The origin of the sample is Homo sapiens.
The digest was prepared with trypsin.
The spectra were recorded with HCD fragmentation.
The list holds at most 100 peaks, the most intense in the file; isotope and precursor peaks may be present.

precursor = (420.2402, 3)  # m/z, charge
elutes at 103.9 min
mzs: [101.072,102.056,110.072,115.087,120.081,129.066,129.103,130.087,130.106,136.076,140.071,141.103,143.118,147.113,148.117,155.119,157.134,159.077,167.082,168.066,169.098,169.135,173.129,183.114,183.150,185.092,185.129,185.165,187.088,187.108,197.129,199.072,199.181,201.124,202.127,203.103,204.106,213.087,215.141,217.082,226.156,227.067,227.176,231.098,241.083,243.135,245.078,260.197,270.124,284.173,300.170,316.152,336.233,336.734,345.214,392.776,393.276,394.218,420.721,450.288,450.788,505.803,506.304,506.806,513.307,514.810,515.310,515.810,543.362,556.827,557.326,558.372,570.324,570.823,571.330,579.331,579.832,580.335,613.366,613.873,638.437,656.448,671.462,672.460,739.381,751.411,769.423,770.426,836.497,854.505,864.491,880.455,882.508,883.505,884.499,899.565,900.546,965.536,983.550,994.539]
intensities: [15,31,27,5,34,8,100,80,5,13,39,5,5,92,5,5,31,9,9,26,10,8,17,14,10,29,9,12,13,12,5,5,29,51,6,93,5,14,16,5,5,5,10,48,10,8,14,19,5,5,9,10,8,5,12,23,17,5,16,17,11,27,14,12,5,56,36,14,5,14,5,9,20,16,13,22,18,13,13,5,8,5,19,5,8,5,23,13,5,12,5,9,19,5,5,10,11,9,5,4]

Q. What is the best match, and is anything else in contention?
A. TEEDILRAALK (prob. 0.99)

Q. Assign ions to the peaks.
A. 129.103 y_1-18, 203.103 a_2, 147.113 y_1, 130.087 y_1-17, 514.810 y_9^2, 231.098 b_2, 515.310 y_9^2 13C, 102.056 imm(E), 505.803 y_9-18^2, 392.776 y_7^2, 579.331 y_10^2, 570.324 y_10-18^2, 260.197 y_2, 671.462 y_6, 579.832 y_10^2 13C, 450.288 y_8^2, 393.276 y_7^2 13C, 570.823 y_10-18^2 13C, 213.087 b_2-18, 515.810 y_9^2 13C2, 506.304 y_9-18^2 13C, 580.335 y_10^2 13C2, 571.330 y_10-18^2 13C2, 506.806 y_9-18^2 13C2, 450.788 y_8^2 13C, 899.565 y_8, 558.372 y_5, 336.233 y_6^2, 672.460 y_6 13C, 148.117 y_1 13C, 204.106 a_2 13C, 130.106 y_1-18 13C, 336.734 y_6^2 13C

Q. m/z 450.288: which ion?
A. That's y_8^2 at m/z 450.288, in other words the last 8 residues (DILRAALK), charge 2+.

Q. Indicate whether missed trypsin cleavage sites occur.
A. Missed cleavage count: 1; located after R7.